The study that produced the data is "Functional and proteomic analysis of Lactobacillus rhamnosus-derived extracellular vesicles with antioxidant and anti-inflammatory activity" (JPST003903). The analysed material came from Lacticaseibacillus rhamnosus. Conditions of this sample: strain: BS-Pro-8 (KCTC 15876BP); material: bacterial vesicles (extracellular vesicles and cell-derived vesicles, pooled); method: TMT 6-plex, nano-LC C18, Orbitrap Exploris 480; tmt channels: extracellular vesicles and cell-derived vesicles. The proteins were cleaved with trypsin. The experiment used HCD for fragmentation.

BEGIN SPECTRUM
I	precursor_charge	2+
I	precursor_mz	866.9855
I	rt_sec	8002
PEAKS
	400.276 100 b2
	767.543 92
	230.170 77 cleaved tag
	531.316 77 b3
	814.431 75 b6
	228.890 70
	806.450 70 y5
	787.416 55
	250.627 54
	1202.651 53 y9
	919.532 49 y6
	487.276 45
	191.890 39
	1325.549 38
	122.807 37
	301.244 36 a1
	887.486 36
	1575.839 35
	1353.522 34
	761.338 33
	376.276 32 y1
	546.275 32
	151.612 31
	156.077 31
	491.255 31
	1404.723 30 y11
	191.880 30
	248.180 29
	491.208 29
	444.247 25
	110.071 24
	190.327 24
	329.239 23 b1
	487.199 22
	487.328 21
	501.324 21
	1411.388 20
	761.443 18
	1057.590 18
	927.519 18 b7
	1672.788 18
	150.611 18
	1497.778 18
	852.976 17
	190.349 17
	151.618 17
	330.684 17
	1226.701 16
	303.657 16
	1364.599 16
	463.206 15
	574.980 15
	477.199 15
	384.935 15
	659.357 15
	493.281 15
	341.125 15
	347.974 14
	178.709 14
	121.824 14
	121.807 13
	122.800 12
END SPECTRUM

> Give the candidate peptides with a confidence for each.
{"(+229.16)-VAMPADIPAMMK(+229.16)": 0.99}

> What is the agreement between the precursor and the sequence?
Theory gives m/z 866.9818; the error is then +4.2 ppm.

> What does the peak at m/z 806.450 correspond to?
What appears at m/z 806.450 is y5, namely the last 5 residues (PAMMK), charge 1+.

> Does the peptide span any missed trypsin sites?
Zero missed sites.